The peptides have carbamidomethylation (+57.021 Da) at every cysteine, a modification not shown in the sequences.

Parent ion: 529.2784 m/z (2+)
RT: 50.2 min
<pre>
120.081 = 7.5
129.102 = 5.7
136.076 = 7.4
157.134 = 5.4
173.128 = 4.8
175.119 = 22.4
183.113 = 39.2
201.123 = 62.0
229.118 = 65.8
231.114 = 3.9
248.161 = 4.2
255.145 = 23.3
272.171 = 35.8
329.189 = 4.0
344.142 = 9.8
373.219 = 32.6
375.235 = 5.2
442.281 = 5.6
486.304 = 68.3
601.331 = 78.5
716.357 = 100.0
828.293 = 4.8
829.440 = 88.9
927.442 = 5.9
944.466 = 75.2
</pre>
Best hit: LDLSELDPR 99%
Modifications: none
Molecular formula: C45H76N12O17
Calculated mass: 1056.5451 Da
Error: -2.7 ppm
Intensity explained: 63%
Cleavages seen: 5 of 8
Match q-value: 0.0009
Residues the ladder does not order: S4-D7
Peak annotations: 175.119 (y1), 201.123 (a2), 229.118 (b2), 255.145 (y2-NH3), 272.171 (y2), 716.357 (y6), 829.440 (y7), 927.442 (y8-NH3), 944.466 (y8)

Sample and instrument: Protease for the digest: trypsin. Which instrument and fragmentation? Q Exactive Plus and HCD.